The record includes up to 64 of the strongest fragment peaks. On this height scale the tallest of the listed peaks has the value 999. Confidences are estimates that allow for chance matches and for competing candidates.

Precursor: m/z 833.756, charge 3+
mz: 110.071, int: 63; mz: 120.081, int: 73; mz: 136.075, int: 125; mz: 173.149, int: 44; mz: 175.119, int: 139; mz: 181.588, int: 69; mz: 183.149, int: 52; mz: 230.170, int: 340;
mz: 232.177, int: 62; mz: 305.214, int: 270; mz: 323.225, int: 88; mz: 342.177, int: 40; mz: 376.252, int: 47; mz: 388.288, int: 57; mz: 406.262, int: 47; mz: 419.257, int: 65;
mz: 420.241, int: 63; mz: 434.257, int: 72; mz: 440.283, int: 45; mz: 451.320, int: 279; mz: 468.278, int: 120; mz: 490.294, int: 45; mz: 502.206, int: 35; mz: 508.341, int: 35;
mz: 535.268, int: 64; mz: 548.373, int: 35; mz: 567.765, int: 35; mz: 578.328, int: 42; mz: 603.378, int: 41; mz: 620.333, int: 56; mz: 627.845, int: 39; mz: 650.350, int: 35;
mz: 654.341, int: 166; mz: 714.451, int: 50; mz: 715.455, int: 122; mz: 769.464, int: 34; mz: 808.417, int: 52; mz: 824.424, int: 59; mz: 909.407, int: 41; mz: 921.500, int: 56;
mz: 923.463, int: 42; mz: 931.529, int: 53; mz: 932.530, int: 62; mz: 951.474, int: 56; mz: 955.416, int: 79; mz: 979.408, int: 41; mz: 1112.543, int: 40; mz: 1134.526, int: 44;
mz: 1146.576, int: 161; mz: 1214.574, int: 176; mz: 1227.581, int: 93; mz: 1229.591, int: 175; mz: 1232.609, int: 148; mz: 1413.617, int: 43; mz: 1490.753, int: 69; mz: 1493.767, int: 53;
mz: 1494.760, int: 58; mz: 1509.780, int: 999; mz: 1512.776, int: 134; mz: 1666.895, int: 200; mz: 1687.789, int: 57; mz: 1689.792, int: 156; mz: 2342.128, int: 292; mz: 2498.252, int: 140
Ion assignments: 451.320 [y1 +K[TMTpro]] | 1146.576 [y7] | 923.463 [y13++] | 468.278 [b1 +[TMTpro]-Y] | 654.341 [b3 +AD] | 1112.543 [b7] | 440.283 [a1] | 136.075 [imm Y] | 305.214 [tag ion]
Assignment: [TMTpro]-YADLTEDQLPSC[Carbamidomethyl]ESLK[TMTpro] with a sodium ion in place of a proton (+21.982 Da); the site is not settled
Confidence in the match: 0.40
Alternatives: another sequence or form (confidence 0.60)

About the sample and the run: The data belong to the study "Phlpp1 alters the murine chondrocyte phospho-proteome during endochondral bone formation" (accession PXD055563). The material is from Mus musculus. Protease for the digest: trypsin. The data come from Orbitrap Fusion Lumos.